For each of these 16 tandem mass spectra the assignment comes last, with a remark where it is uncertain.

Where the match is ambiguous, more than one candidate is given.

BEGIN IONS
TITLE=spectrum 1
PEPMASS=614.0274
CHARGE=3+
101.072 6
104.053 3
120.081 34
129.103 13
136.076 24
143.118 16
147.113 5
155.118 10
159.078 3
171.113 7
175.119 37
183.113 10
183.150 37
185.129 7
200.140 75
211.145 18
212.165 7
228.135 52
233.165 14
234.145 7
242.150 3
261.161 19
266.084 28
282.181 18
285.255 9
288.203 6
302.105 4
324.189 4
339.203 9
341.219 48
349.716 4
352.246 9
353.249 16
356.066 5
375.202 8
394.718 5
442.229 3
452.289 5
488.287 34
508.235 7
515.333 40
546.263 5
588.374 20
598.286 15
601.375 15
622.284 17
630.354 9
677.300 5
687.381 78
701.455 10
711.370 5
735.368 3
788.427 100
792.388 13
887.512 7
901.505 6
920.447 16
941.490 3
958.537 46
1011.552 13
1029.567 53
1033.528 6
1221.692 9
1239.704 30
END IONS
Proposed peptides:
1. NLIFIPIAGLTGDNLIR [99%]
Ion assignments: immonium F = 120.081, int GL-CO = 143.118, int TG = 159.078, int GL = 171.113, y1 = 175.119, int IP-CO = 183.150, int IA = 185.129, a2 = 200.140, int IP = 211.145, b2 = 228.135, int IF-CO = 233.165, int IAG = 242.150, int IF = 261.161, int PIA = 282.181, y2 = 288.203, b3-NH3 = 324.189, int PIAG = 339.203, b3 = 341.219, y7²⁺ = 394.718, int PIAGL = 452.289, b4 = 488.287, y4 = 515.333, b5 = 601.375, y5 = 630.354, y6 = 687.381, y7 = 788.427, y8 = 901.505, y9 = 958.537, y10-H2O = 1011.552, y10 = 1029.567, y12-H2O = 1221.692, y12 = 1239.704

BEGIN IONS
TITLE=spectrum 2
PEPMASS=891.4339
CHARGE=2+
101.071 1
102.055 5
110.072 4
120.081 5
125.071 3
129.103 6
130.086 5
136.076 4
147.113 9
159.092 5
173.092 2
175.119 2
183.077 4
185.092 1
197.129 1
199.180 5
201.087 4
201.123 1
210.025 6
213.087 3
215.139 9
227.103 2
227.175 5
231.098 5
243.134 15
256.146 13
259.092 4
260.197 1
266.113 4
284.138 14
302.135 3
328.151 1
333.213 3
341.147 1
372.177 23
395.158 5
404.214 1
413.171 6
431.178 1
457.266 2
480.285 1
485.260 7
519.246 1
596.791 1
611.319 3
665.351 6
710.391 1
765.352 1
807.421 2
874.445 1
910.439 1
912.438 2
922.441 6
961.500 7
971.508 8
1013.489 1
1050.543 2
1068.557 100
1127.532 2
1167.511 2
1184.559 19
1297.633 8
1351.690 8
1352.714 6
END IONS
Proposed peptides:
1. EATEPWPPELLDAADK [99%]
Ion assignments: a1 = 102.055, y1-H2O = 129.103, y1-NH3 = 130.086, y1 = 147.113, immonium W = 159.092, a2 = 173.092, b2-H2O = 183.077, int LL-CO = 199.180, b2 = 201.087, int TE-H2O = 213.087, int EL-CO = 215.139, int EP = 227.103, int LL = 227.175, int TE = 231.098, int EL = 243.134, int PW-CO = 256.146, int PW = 284.138, b3 = 302.135, int TEP = 328.151, y4 = 404.214, b4-H2O = 413.171, b4 = 431.178, y5 = 519.246, int PPELLD = 665.351, y8 = 874.445, y9 = 971.508, y10-H2O = 1050.543, y10 = 1068.557, y12 = 1351.690

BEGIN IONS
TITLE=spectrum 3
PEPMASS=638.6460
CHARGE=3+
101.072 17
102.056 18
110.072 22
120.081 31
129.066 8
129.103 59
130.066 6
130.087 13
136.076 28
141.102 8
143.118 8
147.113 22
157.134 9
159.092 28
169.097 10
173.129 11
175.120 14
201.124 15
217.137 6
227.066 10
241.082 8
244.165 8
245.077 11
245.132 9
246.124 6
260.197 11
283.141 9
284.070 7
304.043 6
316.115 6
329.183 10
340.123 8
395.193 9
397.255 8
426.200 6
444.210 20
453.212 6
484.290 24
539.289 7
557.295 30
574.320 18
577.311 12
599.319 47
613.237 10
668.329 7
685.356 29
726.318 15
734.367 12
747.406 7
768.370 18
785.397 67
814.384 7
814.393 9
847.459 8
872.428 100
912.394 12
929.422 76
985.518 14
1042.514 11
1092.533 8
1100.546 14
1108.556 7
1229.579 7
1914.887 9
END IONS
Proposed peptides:
1. KAEDLQEDLSWDSHIK [99%]
Ion assignments: immonium Q = 101.072, immonium E = 102.056, immonium H = 110.072, y1-H2O = 129.103, y1-NH3 = 130.087, y1 = 147.113, immonium W = 159.092, int LS-CO = 173.129, int LS = 201.124, int ED-H2O = 227.066, int ED = 245.077, y2 = 260.197, int AED = 316.115, b3 = 329.183, y3 = 397.255, b4-H2O = 426.200, b4 = 444.210, int DSHI = 453.212, y4 = 484.290, b5-H2O = 539.289, b5 = 557.295, y5 = 599.319, b6-NH3 = 668.329, b6 = 685.356, y6-NH3 = 768.370, y6 = 785.397, b7 = 814.393, y7 = 872.428, b8-NH3 = 912.394, b8 = 929.422, y8 = 985.518, b9 = 1042.514, y9 = 1100.546, y10 = 1229.579

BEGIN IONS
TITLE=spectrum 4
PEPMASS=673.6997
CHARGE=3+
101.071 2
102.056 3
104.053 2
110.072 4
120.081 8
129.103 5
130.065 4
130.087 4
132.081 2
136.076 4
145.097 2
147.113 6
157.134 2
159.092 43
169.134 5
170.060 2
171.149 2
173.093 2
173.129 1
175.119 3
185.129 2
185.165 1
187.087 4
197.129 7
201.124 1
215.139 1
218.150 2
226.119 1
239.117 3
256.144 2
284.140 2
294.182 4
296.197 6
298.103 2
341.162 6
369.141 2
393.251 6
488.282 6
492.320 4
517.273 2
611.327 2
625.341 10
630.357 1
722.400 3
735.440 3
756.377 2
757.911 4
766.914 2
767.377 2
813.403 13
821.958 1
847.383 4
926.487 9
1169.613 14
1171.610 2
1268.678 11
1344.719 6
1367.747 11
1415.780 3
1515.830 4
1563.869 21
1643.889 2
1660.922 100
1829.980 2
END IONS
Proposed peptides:
1. ATWPPVVVGSVLGMHGGGVAK [99%]
Ion assignments: immonium M = 104.053, immonium H = 110.072, y1-H2O = 129.103, y1-NH3 = 130.087, a2 = 145.097, y1 = 147.113, immonium W = 159.092, int PV-CO = 169.134, b2 = 173.093, int PV = 197.129, y2-NH3 = 201.124, y2 = 218.150, int WP-CO = 256.144, int WP = 284.140, int PPV = 294.182, int PVV = 296.197, b3-H2O = 341.162, int PPVV = 393.251, y6 = 488.282, int PPVVV = 492.320, y7 = 625.341, y8 = 756.377, y9 = 813.403, y18-H2O²⁺ = 821.958, y10 = 926.487, y13 = 1169.613, y14 = 1268.678, y15 = 1367.747, y17 = 1563.869, y18-NH3 = 1643.889, y18 = 1660.922, y19-NH3 = 1829.980

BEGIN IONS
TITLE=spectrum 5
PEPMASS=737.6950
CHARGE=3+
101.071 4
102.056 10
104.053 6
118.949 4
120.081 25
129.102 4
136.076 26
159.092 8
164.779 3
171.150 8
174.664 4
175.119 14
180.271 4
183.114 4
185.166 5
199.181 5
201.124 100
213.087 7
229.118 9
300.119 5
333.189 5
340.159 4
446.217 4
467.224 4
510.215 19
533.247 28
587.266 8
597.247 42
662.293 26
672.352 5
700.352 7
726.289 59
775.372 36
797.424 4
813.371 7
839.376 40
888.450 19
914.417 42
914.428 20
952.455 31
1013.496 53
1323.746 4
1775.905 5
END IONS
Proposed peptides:
1. DIPDSSSLLMTVLLESGMM[Oxidation]R [45%]
2. DIPDSSSLLMTVLLESGM[Oxidation]MR [45%]
Same sequence; the site is what is uncertain.
Ion assignments, taking the likeliest candidate: immonium E = 102.056, immonium M = 104.053, y1 = 175.119, a2 = 201.124, int PD = 213.087, b2 = 229.118, int PDS = 300.119, y4-CH4SO = 446.217, y4 = 510.215, y5-CH4SO = 533.247, int PDSSSL = 587.266, y5 = 597.247, y6-CH4SO = 662.293, y6 = 726.289, y7-CH4SO = 775.372, y7 = 839.376, y8 = 952.455

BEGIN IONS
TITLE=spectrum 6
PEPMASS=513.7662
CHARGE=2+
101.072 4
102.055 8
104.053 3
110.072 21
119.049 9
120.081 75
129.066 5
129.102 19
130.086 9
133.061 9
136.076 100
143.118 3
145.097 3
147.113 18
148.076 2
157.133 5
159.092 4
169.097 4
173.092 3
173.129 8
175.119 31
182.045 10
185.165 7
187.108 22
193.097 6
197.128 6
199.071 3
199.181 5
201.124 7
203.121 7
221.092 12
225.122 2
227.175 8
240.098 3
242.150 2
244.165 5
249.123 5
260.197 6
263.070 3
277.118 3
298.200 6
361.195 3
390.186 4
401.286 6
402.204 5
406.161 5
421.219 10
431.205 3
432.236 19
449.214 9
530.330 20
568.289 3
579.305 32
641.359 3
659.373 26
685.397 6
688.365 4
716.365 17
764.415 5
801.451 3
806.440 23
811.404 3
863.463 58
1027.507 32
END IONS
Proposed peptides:
1. YGFEEIIR [99%]
Ion assignments: immonium E = 102.055, immonium F = 120.081, immonium Y = 136.076, y1 = 175.119, a2 = 193.097, int II-CO = 199.181, b2 = 221.092, int II = 227.175, int FE-CO = 249.123, int FE = 277.118, y3 = 401.286, int FEE = 406.161, y7²⁺ = 432.236, y4 = 530.330, y5-H2O = 641.359, y5 = 659.373, y6 = 806.440, y7 = 863.463

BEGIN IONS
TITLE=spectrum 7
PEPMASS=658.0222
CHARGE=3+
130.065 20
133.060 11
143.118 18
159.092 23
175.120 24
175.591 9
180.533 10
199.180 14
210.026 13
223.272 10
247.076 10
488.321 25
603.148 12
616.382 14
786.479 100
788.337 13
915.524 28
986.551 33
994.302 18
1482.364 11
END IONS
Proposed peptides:
1. ELSSNWAVVAEGIQTVLR [90%]
Ion assignments: immonium W = 159.092, y1 = 175.120, y4 = 488.321, y5 = 616.382, y7 = 786.479, y8 = 915.524, y9 = 986.551

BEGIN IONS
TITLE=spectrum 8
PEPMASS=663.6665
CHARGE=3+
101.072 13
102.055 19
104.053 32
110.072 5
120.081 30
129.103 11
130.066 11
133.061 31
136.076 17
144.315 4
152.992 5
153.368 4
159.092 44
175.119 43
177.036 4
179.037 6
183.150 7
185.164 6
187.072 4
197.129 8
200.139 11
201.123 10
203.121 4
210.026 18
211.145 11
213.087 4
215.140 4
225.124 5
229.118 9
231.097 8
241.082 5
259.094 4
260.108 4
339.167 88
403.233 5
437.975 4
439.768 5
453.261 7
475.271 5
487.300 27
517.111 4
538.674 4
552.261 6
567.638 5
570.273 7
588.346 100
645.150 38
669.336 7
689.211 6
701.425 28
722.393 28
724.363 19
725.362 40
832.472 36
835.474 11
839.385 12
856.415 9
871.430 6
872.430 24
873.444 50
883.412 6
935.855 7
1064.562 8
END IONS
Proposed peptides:
1. EEPLTEEVTEMITAQIR [90%]
Ion assignments: immonium Q = 101.072, a1 = 102.055, immonium M = 104.053, y1 = 175.119, a2 = 231.097, b2-H2O = 241.082, b2 = 259.094, y4 = 487.300, b5-H2O = 552.261, b5 = 570.273, y5 = 588.346, y6 = 701.425, y7 = 832.472

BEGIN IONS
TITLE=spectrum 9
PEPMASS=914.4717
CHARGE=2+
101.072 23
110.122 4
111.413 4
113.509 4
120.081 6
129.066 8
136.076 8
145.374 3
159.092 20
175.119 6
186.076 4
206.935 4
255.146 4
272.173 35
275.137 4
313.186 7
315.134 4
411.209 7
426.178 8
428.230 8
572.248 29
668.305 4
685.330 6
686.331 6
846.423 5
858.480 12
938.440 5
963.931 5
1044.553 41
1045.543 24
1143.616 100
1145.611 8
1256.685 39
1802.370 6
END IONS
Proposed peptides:
1. AGEQWIVEGPQTFIPR [90%]
Ion assignments: a2 = 101.072, immonium F = 120.081, b2 = 129.066, immonium W = 159.092, y1 = 175.119, y2-NH3 = 255.146, y2 = 272.173, int QWI = 428.230, b5 = 572.248, b6-NH3 = 668.305, b6 = 685.330, y7 = 858.480, y9 = 1044.553, y10 = 1143.616, y11 = 1256.685

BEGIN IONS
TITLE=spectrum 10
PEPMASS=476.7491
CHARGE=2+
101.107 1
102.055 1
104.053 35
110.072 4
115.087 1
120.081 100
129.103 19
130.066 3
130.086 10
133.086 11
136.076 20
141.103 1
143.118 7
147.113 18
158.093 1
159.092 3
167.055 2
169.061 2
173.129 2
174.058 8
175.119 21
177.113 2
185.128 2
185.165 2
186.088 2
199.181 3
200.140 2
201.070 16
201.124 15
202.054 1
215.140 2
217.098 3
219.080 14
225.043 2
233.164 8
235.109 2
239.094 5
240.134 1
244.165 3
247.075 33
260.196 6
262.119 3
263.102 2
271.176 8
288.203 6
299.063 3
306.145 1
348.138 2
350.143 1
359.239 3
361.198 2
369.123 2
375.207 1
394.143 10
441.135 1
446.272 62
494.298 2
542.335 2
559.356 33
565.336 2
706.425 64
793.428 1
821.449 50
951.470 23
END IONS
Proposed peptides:
1. MDFLSALR [99%]
Ion assignments: immonium M = 104.053, immonium F = 120.081, y1-NH3 = 158.093, int LS-CO = 173.129, y1 = 175.119, int AL = 185.128, int LS = 201.124, a2 = 219.080, int DF-CO = 235.109, b2 = 247.075, int DF = 263.102, y2-NH3 = 271.176, y2 = 288.203, y3 = 359.239, b3 = 394.143, y4 = 446.272, y5-NH3 = 542.335, y5 = 559.356, y6 = 706.425, y7 = 821.449

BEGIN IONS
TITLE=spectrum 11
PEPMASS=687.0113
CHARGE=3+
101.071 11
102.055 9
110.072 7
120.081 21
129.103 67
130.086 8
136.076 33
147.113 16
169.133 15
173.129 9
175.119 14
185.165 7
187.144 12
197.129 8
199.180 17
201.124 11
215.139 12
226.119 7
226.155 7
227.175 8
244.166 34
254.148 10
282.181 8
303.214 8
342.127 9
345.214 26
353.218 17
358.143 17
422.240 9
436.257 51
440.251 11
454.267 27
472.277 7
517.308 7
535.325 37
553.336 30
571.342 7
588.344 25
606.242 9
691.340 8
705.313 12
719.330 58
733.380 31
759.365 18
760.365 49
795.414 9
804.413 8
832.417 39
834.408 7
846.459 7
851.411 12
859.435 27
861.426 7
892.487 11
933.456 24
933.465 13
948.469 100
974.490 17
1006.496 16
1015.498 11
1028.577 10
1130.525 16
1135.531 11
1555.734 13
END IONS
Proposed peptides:
1. FKEVSVAYEC[Carbamidomethyl]LSDVEKR [90%]
Ion assignments: immonium E = 102.055, immonium F = 120.081, immonium Y = 136.076, y1 = 175.119, y2 = 303.214, y6 = 733.380, y7 = 846.459, y8 = 1006.496, y9 = 1135.531, y13 = 1555.734

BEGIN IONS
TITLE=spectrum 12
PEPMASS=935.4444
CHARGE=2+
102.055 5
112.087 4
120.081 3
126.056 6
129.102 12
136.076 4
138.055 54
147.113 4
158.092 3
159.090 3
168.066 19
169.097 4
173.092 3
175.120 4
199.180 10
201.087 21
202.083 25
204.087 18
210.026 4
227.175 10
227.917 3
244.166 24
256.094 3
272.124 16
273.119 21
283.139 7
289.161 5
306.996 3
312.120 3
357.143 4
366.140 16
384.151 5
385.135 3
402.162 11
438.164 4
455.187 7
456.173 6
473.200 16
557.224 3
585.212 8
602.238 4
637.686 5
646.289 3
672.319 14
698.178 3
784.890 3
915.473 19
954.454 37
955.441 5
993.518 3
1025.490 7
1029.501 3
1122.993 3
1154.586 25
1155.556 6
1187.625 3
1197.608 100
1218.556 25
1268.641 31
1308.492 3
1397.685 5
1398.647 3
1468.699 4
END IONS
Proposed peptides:
1. SNAEAEAPANPASSLTDPK [99%]
Ion assignments: immonium E = 102.055, y1-H2O = 129.102, y1 = 147.113, int AP = 169.097, int AE-CO = 173.092, int AE = 201.087, b2 = 202.083, y2 = 244.166, b3-NH3 = 256.094, int AEA = 272.124, b3 = 273.119, int PAN = 283.139, b4-H2O = 384.151, b4-NH3 = 385.135, b4 = 402.162, b5-H2O = 455.187, b5-NH3 = 456.173, b5 = 473.200, b6-NH3 = 585.212, b6 = 602.238, y9 = 915.473, y10 = 1029.501, y12 = 1197.608, y13 = 1268.641, y14 = 1397.685, y15 = 1468.699

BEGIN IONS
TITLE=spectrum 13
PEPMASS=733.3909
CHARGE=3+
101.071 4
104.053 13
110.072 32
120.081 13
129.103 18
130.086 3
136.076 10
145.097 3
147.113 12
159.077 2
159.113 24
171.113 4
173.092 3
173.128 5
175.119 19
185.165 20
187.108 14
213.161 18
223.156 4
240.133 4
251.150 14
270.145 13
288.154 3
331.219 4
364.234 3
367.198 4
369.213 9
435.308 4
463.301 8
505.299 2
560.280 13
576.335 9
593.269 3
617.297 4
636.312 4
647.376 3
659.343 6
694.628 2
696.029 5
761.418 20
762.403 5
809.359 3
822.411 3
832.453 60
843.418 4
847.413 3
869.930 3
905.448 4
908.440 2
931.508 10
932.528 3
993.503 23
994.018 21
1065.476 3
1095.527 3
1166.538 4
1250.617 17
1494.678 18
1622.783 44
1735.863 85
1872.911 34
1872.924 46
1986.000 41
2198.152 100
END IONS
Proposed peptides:
1. IVLHLKEDQQEYLEERR [99%]
Ion assignments: immonium Q = 101.071, immonium H = 110.072, immonium Y = 136.076, y1 = 175.119, a2 = 185.165, b2 = 213.161, int LH-CO = 223.156, int LH = 251.150, y2 = 331.219, int LHL = 364.234, a4 = 435.308, b4 = 463.301, y9-NH3²⁺ = 617.297, y15²⁺ = 993.503, y9 = 1250.617, y11 = 1494.678, y12 = 1622.783, y13 = 1735.863, y14 = 1872.924, y15 = 1986.000, p = 2198.152

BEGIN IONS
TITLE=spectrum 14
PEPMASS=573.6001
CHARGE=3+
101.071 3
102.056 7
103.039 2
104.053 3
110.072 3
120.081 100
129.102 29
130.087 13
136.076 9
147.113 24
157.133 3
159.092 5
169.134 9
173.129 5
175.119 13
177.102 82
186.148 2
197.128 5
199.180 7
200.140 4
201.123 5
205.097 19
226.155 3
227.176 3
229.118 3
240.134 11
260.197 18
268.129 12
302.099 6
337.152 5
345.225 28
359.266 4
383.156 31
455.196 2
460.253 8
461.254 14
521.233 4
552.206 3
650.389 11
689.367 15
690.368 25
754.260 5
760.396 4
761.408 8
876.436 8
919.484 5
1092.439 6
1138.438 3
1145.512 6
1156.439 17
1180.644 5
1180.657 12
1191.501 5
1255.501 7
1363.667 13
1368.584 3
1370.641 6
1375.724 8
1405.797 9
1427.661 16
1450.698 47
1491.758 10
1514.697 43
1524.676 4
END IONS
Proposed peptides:
1. GFSGGMRDM[Oxidation]FEEVLK [70%]
2. GFSGGM[Oxidation]RDMFEEVLK [20%]
Same sequence; the site is what is uncertain.
Ion assignments, taking the likeliest candidate: immonium E = 102.056, immonium M = 104.053, immonium F = 120.081, y1-H2O = 129.102, y1-NH3 = 130.087, y1 = 147.113, a2 = 177.102, int EV-CO = 201.123, b2 = 205.097, int EV = 229.118, y2 = 260.197, y3 = 359.266, y12-CH4SO = 1363.667, y11 = 1370.641, y12 = 1427.661, y13-CH4SO = 1450.698, y13 = 1514.697

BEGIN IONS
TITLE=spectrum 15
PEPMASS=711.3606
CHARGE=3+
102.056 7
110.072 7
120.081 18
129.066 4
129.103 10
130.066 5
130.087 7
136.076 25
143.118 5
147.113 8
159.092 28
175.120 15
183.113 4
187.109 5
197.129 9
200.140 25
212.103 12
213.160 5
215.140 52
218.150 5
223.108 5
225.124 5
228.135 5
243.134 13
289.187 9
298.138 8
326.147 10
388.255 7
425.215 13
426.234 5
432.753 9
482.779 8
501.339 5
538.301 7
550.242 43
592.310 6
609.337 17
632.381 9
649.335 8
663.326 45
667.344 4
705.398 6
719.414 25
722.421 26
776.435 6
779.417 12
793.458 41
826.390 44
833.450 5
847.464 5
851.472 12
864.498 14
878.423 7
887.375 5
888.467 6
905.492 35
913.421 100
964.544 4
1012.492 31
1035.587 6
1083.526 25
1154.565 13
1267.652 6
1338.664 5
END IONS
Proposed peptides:
1. NLPNSSLSGDEIWSMLVAAK [90%]
Ion assignments: immonium E = 102.056, y1-H2O = 129.103, y1-NH3 = 130.087, y1 = 147.113, immonium W = 159.092, a2 = 200.140, y2 = 218.150, b2 = 228.135, y3 = 289.187, y4 = 388.255, y5 = 501.339, y6 = 632.381, y7 = 719.414, y8-NH3 = 888.467, y8 = 905.492

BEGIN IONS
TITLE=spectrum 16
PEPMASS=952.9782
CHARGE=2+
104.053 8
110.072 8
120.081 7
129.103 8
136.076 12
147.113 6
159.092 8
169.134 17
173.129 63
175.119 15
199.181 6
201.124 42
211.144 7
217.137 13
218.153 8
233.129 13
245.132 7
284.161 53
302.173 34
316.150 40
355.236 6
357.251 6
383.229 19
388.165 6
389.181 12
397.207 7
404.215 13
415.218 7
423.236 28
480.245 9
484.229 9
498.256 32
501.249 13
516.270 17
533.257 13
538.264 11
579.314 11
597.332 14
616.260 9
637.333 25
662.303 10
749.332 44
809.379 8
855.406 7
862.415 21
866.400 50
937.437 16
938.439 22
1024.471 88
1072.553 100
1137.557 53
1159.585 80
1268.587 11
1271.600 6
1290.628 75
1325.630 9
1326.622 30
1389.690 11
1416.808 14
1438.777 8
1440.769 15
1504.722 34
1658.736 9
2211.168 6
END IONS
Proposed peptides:
1. SLTVDVMSPIISEEGEAK [99%]
Ion assignments: immonium M = 104.053, y1-H2O = 129.103, y1 = 147.113, a2 = 173.129, b2 = 201.124, int PI = 211.144, y2 = 218.153, b3-H2O = 284.161, b3 = 302.173, int TVD = 316.150, b4-H2O = 383.229, y4 = 404.215, int TVDV = 415.218, b5-H2O = 498.256, b5 = 516.270, y5 = 533.257, y6 = 662.303, y7 = 749.332, y8 = 862.415, y10 = 1072.553, y11 = 1159.585, y12 = 1290.628, y13 = 1389.690, y14 = 1504.722

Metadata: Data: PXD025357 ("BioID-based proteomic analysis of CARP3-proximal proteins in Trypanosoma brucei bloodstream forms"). The sample material stems from Trypanosoma brucei. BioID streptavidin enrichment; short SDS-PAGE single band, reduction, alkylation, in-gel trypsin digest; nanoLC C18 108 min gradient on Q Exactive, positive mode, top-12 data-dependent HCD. Digest: trypsin. The instrument was Q Exactive. Note that fragments of known charge are reported as if singly charged.